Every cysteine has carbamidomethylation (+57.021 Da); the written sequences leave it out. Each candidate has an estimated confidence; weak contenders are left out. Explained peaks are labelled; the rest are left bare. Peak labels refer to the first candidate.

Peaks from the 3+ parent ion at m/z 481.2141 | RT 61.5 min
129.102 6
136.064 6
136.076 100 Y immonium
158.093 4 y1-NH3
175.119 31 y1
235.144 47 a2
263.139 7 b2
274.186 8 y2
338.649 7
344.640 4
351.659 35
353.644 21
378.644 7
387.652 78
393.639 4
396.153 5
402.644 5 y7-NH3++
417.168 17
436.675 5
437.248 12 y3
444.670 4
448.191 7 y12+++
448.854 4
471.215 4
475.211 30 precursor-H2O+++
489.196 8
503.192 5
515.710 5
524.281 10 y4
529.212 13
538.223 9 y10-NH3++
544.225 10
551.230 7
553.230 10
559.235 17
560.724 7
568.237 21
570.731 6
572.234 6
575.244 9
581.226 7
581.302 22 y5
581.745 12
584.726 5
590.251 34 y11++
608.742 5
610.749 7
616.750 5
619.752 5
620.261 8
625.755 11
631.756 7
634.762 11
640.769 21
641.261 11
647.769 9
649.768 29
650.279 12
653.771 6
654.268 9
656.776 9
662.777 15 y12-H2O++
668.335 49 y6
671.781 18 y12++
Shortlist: {"VYSGTLDSGSYVR and a calcium ion in place of two protons (+37.947 Da), position not fixed by the fragments": 0.90}
Protein match: Elongation factor G (fusA, A0ABN3ZF15); Observed mass: 1440.620 Da

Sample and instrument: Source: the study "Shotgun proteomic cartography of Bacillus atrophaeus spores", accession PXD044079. The biological material was derived from Bacillus atrophaeus ATCC 9372. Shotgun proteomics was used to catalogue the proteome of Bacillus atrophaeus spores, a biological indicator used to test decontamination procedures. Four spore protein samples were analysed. Sample conditions: strain: ATCC 9372; material: spores; extract: SDS-PAGE single band, trypsin digest. Protease for the digest: trypsin. The mass spectrometer was Q Exactive HF.